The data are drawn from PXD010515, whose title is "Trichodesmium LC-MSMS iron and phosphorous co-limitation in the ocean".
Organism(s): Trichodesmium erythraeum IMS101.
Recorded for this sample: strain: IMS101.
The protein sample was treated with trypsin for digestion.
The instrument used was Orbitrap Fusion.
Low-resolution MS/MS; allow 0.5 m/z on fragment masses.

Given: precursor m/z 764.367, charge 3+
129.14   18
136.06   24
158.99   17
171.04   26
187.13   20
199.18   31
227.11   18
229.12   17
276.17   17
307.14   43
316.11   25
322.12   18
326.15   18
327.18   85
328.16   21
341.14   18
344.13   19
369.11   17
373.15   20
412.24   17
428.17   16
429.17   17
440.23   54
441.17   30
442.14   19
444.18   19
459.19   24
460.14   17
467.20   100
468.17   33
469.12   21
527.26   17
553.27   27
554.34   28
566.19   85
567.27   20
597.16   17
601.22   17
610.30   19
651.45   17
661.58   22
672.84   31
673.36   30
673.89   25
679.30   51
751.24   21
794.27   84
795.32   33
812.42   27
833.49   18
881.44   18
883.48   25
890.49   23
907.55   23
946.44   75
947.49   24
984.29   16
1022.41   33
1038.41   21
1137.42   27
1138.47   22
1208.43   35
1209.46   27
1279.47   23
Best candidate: VVQILGSDAEAADDLDIVC(cam)C(cam)K, 99%
Formula: C95H159N25O36S2; Monoisotopic mass: 2290.0821 Da; Matched intensity: 53%; Backbone bonds with an ion: 17 of 20; Protein match: RNAse R (Tery_1511, Q115M8); Location: 200-220; Organism: Trichodesmium erythraeum
Matched peaks: {"129.14": "y1-H2O", "171.04": "a2", "199.18": "b2", "307.14": "y2", "327.18": "b3", "412.24": "a4", "440.23": "b4", "467.20": "y3", "468.17": "y3 13C", "553.27": "b5", "566.19": "y4", "567.27": "y4 13C", "610.30": "b6", "679.30": "y5", "794.27": "y6", "795.32": "y6 13C", "812.42": "b8", "883.48": "b9", "907.55": "y7", "1022.41": "y8", "1137.42": "y9", "1138.47": "y9 13C", "1208.43": "y10", "1209.46": "y10 13C", "1279.47": "y11"}